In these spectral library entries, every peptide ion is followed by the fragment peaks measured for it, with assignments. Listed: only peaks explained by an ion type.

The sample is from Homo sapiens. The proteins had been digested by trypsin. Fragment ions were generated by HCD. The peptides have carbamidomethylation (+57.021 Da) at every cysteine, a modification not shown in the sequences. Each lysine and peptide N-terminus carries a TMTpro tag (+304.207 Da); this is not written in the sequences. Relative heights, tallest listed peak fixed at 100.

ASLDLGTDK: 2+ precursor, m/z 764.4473
305.2143|47 = tag ion,
348.2577|18 = a1,
376.2521|44 = b1,
451.3200|100 = y1,
463.2839|24 = b2,
548.3724|8 = a3,
566.3460|15 = y2,
576.3683|15 = b3,
667.3935|10 = y3,
691.3939|86 = b4,
707.3901|42 = y4-NH3,
724.4141|39 = y4,
755.4425|10 = p-H2O 2+,
804.4755|22 = b5,
837.4984|40 = y5,
861.4995|14 = b6,
952.5272|17 = y6,
962.5443|9 = b7,
1077.5717|29 = b8,
1152.6456|17 = y8
P(correct): 0.99

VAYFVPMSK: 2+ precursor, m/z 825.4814
120.0807|9 = F immonium,
136.0754|7 = Y immonium,
235.1071|3 = int AY,
305.2155|24 = tag ion,
376.2887|20 = a1,
382.1750|4 = int AYF,
404.2838|48 = b1,
447.3273|2 = a2,
451.3214|22 = y1,
475.3210|32 = b2,
538.3524|17 = y2,
610.3897|9 = a3,
638.3839|43 = b3,
669.3945|5 = y3,
748.4349|4 = y4-H2O,
757.4574|14 = a4,
766.4454|100 = y4,
785.4521|54 = b4,
856.5253|7 = a5,
865.5143|13 = y5,
884.5209|39 = b5,
1012.5817|6 = y6,
1175.6471|3 = y7,
1246.6820|5 = y8
P(correct): 0.99